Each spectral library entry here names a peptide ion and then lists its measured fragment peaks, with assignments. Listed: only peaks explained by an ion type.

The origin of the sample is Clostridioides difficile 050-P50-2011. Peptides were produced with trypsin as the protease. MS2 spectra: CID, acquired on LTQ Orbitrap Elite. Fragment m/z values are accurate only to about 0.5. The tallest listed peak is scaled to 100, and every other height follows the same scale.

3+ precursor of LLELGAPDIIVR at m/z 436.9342
199.19	4	a2
227.22	4	b2
274.25	14	y2
356.84	100	y6^2
387.31	27	y3
392.43	6	y7^2
500.36	9	y4
518.38	4	b10^2
526.42	8	b5
579.37	5	b6-18
597.39	37	b6
615.48	6	y5
712.46	12	y6
809.50	14	b8
922.55	5	b9
Conf.: almost certain

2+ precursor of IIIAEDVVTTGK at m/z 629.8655
199.17	13	a2
227.06	21	b2
340.22	10	b3
406.28	17	y4
411.37	9	b4
505.31	7	y5
516.84	29	y10^2
522.34	6	b5-18
540.37	5	b5
604.30	5	y6
719.31	18	y7
754.34	5	b7
848.54	26	y8
849.50	12	y8 iso1
853.49	13	b8
854.46	5	b8 iso1
919.45	54	y9
920.52	16	y9 iso1
1032.57	100	y10
1033.56	28	y10 iso1
Conf.: almost certain

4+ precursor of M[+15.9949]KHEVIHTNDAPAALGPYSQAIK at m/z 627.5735
403.87	29	y7^2
432.35	24	y8^2
511.39	25	b14^3
568.21	65	b16^3
731.06	18	b13^2
766.61	100	b14^2
806.46	33	y7
807.51	13	y7 iso1
823.17	38	b15^2
851.64	39	b16^2
863.60	21	y8
864.53	13	y8 iso1
976.55	2	y9
Conf.: almost certain

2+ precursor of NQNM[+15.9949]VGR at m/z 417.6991
175.13	6	y1
226.16	12	b2-17
232.18	21	y2
243.08	26	b2
331.18	23	y3
357.04	9	b3
408.31	100	precursor-18^2
478.15	12	y4
504.14	8	b4
592.31	91	y5
593.32	19	y5 iso1
603.25	7	b5
Conf.: almost certain

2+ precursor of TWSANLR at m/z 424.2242
260.19	22	a2
271.75	3	y5-18^2
288.17	45	b2 or y2
373.87	3	y6^2
375.21	2	b3
402.28	2	y3
415.39	44	precursor-18^2
473.34	6	y4
474.32	1	y4 iso1
560.39	100	y5
561.28	22	y5 iso1
Conf.: almost certain